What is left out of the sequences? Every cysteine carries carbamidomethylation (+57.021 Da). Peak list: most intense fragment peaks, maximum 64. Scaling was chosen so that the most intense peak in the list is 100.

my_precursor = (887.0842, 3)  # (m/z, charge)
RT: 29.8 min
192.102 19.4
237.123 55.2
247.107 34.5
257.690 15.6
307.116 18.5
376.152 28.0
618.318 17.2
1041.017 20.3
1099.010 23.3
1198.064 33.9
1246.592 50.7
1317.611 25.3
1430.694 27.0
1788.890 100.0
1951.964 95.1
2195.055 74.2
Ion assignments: 237.12 = a2, 247.11 = b2-H2O, 376.15 = b3-H2O, 618.32 = y6, 1198.06 = y23^2, 1246.59 = y12, 1317.61 = y13, 1430.69 = y14, 1788.89 = y18, 1951.96 = y19, 2195.06 = y21
Sequence: YTEADQYGTTVIAGEDAQKDVGEAK
Probability: 90%
Theoretical neutral mass: 2658.2297 Da
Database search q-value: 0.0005
Observed mass: 2658.231 Da
Residues the ladder does not order: Y1-T2, E3-A4, D5-Q6, G8-V11, G14-K19, D20-K25

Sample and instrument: The protease here was trypsin. Acquisition was done on Q Exactive Plus.